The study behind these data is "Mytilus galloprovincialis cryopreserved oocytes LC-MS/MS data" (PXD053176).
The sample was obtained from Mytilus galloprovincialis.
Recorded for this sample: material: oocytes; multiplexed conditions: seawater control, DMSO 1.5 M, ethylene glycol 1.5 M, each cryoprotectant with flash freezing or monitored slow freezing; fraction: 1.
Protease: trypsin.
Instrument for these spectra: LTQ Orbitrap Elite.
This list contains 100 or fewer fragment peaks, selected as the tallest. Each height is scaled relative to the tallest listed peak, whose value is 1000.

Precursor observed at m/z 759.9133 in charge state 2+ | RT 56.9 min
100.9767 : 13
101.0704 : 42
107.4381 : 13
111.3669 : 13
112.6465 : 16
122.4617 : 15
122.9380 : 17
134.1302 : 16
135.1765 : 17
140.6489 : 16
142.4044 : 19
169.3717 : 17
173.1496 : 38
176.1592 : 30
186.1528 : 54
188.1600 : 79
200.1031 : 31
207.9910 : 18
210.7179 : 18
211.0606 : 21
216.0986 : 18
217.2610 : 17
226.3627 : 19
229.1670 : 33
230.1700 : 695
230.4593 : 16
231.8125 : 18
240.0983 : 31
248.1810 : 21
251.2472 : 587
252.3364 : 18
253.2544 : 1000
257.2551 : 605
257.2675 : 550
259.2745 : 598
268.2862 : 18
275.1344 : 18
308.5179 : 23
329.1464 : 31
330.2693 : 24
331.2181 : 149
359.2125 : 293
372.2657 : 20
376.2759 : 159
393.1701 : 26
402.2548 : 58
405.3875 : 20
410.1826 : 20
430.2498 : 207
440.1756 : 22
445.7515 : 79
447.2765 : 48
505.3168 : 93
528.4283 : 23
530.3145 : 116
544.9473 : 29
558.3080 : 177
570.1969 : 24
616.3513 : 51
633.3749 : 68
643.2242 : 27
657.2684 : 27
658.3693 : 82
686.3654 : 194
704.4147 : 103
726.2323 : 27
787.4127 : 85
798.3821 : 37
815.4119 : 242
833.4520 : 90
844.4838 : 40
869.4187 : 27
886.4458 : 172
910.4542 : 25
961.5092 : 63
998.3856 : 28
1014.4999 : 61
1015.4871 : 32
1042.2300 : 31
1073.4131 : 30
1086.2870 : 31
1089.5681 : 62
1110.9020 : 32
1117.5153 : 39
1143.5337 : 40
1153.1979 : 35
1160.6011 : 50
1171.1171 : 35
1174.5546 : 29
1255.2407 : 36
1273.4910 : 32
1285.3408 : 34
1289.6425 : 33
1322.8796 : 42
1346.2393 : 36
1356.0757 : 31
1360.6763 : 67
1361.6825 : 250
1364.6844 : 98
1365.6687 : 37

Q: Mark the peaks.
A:
- y1+, 376.2759
- y2+, 505.3168
- y3+, 633.3749
- y4+, 704.4147
- y5+, 833.4520
- y6+, 961.5092
- y7+, 1089.5681
- y8+, 1160.6011
- b1+, 359.2125
- b2+, 430.2498
- b3+, 558.3080
- b4+, 686.3654
- b5+, 815.4119
- b6+, 886.4458
- b7+, 1014.4999
- b8+, 1143.5337
- y3-NH3+, 616.3513
- b5-NH3+, 798.3821
- b6-NH3+, 869.4187
- a1+, 331.2181
- a2+, 402.2548
- a3+, 530.3145
- a4+, 658.3693
- a5+, 787.4127
- int QEA, 329.1464
- immonium Q, 101.0704
- whole tag, 230.1700

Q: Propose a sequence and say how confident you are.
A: [+229.1629]-EAQQEAQEK[+229.1629]
Estimated confidence: 99%

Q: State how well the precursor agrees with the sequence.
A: Against the calculated m/z of 759.9118, the error is +1.9 ppm.

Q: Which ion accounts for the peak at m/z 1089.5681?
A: The ion observed at m/z 1089.5681 is y7+. It represents the last 7 residues (QQEAQEK), charge 1+.

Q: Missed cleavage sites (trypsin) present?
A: None.

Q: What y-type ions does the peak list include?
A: y1, y2, y3, y4, y5, y6, y7 and y8.